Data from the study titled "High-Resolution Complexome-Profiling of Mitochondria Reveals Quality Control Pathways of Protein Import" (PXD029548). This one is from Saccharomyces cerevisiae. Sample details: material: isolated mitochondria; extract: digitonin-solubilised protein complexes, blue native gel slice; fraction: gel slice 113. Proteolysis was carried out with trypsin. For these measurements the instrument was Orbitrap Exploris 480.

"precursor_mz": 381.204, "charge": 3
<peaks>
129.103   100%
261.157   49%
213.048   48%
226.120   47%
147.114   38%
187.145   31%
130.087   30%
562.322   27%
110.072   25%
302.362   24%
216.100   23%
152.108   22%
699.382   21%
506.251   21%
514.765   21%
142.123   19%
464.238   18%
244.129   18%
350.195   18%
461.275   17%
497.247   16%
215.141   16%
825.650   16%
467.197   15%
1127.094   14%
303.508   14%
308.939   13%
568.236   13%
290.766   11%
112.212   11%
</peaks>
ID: LTNNHTSINK
Conf.: high, 99%
Molecular formula: C47H80N16O17
Intensity explained: 62%
Bond coverage: 7 of 9
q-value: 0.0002
Neutral mass: 1140.590 Da
Peak annotations: 147.11 [y1] | 261.16 [y2] | 461.28 [y4] | 562.32 [y5] | 699.38 [y6] | 350.20 [y6^2+] | 464.24 [y8^2+] | 514.77 [y9^2+] | 215.14 [b2] | 129.10 [y1-H2O] | 130.09 [y1-NH3] | 244.13 [y2-NH3] | 506.25 [y9-NH3^2+] | 187.15 [a2] | 216.10 [int. TN] | 110.07 [imm. H]